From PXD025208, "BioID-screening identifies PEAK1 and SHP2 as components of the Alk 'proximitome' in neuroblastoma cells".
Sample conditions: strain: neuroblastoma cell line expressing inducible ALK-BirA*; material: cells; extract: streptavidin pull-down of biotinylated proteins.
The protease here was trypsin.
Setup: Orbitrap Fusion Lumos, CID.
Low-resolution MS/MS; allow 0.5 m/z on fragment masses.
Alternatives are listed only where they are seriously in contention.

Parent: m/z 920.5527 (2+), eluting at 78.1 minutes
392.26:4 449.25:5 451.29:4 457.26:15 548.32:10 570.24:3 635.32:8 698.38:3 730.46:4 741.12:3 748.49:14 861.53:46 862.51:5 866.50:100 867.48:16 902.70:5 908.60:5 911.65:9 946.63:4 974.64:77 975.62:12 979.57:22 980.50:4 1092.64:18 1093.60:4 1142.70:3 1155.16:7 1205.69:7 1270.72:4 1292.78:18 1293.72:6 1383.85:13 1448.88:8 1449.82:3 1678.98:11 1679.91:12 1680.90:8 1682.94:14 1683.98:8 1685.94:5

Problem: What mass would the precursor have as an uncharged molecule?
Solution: The m/z less the proton mass (1.00728), all multiplied by 2, is 1839.091 Da.

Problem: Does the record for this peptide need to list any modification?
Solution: Yes, the peptide is modified: a TMTpro tag on the N-terminus.

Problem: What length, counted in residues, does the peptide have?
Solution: 16 residues.

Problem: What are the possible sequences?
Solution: (+304.21)-SGVSLLIPAGAIPQGR
Reliability: 99%
Lower-ranked matches: n/a

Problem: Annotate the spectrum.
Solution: 392.26: b1, 449.25: b2, 457.26: y4, 548.32: b3, 570.24: y5, 635.32: b4, 698.38: y7, 730.46: b5-H2O, 748.49: b5, 861.53: b6, 862.51: b6 isotope, 866.50: y9, 867.48: y9 isotope, 911.65: precursor-H2O++, 946.63: a7, 974.64: b7, 975.62: b7 isotope, 979.57: y10, 980.50: y10 isotope, 1092.64: y11, 1093.60: y11 isotope, 1142.70: b9, 1205.69: y12, 1270.72: b11, 1292.78: y13, 1293.72: y13 isotope, 1383.85: b12, 1448.88: y15, 1449.82: y15 isotope

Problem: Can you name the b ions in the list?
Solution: b1, b2, b3, b4, b5, b6, b7, b9, b11 and b12.

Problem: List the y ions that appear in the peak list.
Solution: y4, y5, y7, y9, y10, y11, y12, y13 and y15.

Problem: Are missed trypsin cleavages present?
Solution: No, none.